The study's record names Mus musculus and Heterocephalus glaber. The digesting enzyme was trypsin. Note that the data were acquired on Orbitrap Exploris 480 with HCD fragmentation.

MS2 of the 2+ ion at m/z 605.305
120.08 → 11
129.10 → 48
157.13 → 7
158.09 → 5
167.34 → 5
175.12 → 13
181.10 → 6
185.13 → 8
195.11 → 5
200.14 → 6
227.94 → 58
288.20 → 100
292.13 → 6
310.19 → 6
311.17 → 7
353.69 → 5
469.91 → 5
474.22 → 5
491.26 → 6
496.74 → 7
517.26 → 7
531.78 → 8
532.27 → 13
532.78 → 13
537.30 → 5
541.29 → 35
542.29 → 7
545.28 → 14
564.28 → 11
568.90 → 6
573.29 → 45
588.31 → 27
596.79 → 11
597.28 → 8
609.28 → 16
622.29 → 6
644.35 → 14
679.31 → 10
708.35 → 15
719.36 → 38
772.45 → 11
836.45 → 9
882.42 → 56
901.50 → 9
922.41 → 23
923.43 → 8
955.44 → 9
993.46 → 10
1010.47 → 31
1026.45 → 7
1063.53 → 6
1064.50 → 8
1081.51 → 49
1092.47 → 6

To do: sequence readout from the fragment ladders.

Converting the precursor at m/z 605.305 (2+) to neutral mass gives 1208.595 Da.

The y series is read from the C-terminus and starts from water plus a proton (19.018):
y1 175.12: +156.10 = R
y2 288.20: +113.08 = L/I
y 588.31: +300.11 = maybe H + Y, or N + W; order not shown
y 719.36: +131.05 = M
y 882.42: +163.06 = Y
y 1010.47: +128.05 = Q
y 1081.51: +71.04 = A
Going from the last y ion to the whole peptide (MH+): 128.09 = K

b ladder (N-terminus first), start = proton (1.007):
b2 200.14: +199.13 = maybe A + K; order not shown
b4 491.26: +291.12 = maybe Q + Y; order not shown
b 922.41: +431.15 = residues not identified by this step
Between the last b ion and the whole peptide (MH+ - H2O): 269.18 = maybe L/I + R; order not shown

Putting the steps together: KAQYM[300.11]LR. This is not a full sequence. I and L are not distinguished.

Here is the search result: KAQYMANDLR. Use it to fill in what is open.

The gap of 300.11 is AND, calculated 300.107.
Total: 1208.597 Da calculated, 1208.595 Da from the precursor.

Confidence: 99%
Marked peaks:
- 158.09: y1-NH3+
- 175.12: y1+
- 200.14: b2+
- 288.20: y2+
- 292.13: int(QY)
- 310.19: b3-H2O+
- 311.17: b3-NH3+
- 491.26: b4+
- 496.74: y8-H2O++
- 588.31: y5+
- 596.79: prec-NH3++
- 719.36: y6+
- 882.42: y7+
- 922.41: b8+
- 993.46: y8-NH3+
- 1010.47: y8+
- 1064.50: y9-NH3+
- 1081.51: y9+